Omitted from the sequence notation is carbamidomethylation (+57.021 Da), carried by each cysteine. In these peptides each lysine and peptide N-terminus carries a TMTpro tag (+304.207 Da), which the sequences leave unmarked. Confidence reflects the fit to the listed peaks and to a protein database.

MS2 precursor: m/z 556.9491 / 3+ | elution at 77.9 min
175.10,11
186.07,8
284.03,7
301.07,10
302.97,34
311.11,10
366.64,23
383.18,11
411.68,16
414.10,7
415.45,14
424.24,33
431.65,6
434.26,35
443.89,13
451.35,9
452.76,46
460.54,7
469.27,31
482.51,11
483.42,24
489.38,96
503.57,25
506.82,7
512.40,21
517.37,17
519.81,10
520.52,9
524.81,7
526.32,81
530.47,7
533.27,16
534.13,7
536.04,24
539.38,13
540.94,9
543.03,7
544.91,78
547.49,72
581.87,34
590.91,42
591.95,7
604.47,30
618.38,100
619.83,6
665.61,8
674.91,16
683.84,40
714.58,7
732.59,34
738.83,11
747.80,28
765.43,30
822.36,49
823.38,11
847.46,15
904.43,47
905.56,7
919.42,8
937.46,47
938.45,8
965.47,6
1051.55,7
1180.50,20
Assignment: EIGQDGFEWQR
Probability: 99%
Calculated mass: 1667.8228 Da
Error: +1.6 ppm
Explained intensity: 75%
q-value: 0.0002
Precursor neutral mass: 1667.825 Da
Residues whose order the peaks leave open: none
Peak identities:
y1: 175.10
y3: 489.38
y4: 618.38
y5: 765.43
y5²⁺: 383.18
y6: 822.36
y6²⁺: 411.68
y7: 937.46
y7²⁺: 469.27
y8²⁺: 533.27
b1: 434.26
b2: 547.49
b3: 604.47
b4: 732.59
b5: 847.46
b5²⁺: 424.24
b6: 904.43
b6²⁺: 452.76
b7: 1051.55
b7²⁺: 526.32
b8: 1180.50
b8²⁺: 590.91
b9²⁺: 683.84
b10²⁺: 747.80
y7-H2O: 919.42
b4-H2O: 714.58
b5-H2O²⁺: 415.45
b6-H2O²⁺: 443.89
b7-H2O²⁺: 517.37
b8-H2O²⁺: 581.87
b9-H2O²⁺: 674.91
b10-H2O²⁺: 738.83
y2 or b3²⁺: 302.97
y6+i: 823.38
b6+i: 905.56
y7+i: 938.45

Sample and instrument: The sample comes from Mus musculus. The protease used was trypsin. The instrument was Orbitrap Eclipse, and the fragmentation method was CID. Low-resolution MS/MS; allow 0.5 m/z on fragment masses.